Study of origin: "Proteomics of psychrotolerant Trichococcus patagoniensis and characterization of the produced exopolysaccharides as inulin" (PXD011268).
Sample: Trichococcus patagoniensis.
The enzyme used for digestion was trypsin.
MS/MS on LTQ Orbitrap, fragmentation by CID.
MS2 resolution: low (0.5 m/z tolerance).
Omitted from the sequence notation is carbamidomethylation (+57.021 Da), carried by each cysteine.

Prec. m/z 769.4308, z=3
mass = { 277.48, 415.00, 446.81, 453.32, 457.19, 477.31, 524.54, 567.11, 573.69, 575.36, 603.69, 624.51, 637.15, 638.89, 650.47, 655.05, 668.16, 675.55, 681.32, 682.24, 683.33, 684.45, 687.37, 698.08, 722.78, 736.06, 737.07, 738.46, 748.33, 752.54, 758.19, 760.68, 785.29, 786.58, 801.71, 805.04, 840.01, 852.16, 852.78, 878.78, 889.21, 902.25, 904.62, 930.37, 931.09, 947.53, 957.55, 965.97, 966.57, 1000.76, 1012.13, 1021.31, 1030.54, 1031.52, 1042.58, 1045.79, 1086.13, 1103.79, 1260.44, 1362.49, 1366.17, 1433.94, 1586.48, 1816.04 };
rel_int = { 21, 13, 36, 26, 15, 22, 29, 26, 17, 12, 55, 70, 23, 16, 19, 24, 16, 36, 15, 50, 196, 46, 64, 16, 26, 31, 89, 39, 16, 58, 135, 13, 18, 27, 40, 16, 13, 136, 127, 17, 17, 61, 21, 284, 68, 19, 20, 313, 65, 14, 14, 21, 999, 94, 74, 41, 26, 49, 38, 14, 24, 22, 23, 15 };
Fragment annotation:
  1030.54 y20(2+)
  965.97 y19(2+)
  930.37 y18(2+) or y9-NH3
  852.16 y16(2+)
  902.25 y17(2+)
  752.54 y14(2+)
First choice: VFEAGVTVEEVAKSISNSLAKK - 90%
Molecular formula: C102H172N26O34
Calculated monoisotopic mass: 2305.2529 Da
Matched intensity: 46%
Bonds covered: 5 of 21
From protein: Threonine--tRNA ligase (thrS, A0A2T5IQX5)
Residues: 15-36
Species: Trichococcus patagoniensis
Residues the ladder does not order: V1-F2, A4-G5, T7-V8, E9-K22